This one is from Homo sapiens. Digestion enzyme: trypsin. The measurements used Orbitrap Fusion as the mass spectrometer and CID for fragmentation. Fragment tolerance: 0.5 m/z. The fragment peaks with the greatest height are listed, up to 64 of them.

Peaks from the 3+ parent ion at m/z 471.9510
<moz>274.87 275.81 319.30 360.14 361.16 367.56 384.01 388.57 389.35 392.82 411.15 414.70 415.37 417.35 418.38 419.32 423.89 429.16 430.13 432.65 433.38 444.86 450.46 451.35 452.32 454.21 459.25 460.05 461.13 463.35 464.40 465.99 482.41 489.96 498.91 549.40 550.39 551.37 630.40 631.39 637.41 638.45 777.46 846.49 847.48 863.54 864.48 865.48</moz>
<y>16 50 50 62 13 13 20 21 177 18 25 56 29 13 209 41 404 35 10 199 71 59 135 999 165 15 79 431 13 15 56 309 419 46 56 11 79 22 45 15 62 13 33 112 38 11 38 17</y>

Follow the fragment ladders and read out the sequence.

From precursor m/z 471.9510 and charge 3+, the neutral mass comes to 1412.831 Da.

For the y series, read from the C-terminus and start from water plus a proton (19.018):
y1 451.35: +432.33 = K(+304.21)
y2 550.39: +99.04 = V
y3 637.41: +87.02 = S
Taking the last y ion from MH+ leaves 776.43 = a gap (residues unknown)

Start at 1.007 (a proton) and follow the b series from the N-terminus:
b1 418.38: +417.37 = L/I with the terminal +304.21
b3 630.40: +212.02 = maybe D + P, or L/I + V; order not shown
b4 777.46: +147.06 = tentatively F, or M(+15.99)
b5 864.48: +87.02 = S
Interval from the last b ion to the full peptide (MH+ less H2O): 531.35 = maybe K(+304.21) + V; order not shown

What the steps support is (tmtpro)-L[gap 212.02][gap 147.06]SVK(tmtpro); they leave the rest open. Each L may be isoleucine.

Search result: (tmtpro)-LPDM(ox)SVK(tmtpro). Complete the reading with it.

- PD: calculated 212.080, observed 212.02
- M(ox): calculated 147.035, observed 147.06
Calculated mass 1412.819 Da; observed 1412.831 Da.

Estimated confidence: secure
Ions assigned:
275.81	y2++
319.30	y3++
389.35	b4++
418.38	b1
419.32	b1 isotope
423.89	b5-H2O++
432.65	b5++
450.46	y5++
451.35	y1
452.32	y1 isotope
465.99	p-H2O+++
482.41	b6++
498.91	y6++
550.39	y2
551.37	y2 isotope
630.40	b3
631.39	b3 isotope
637.41	y3
638.45	y3 isotope
777.46	b4
846.49	b5-H2O
847.48	b5-H2O isotope
864.48	b5
865.48	b5 isotope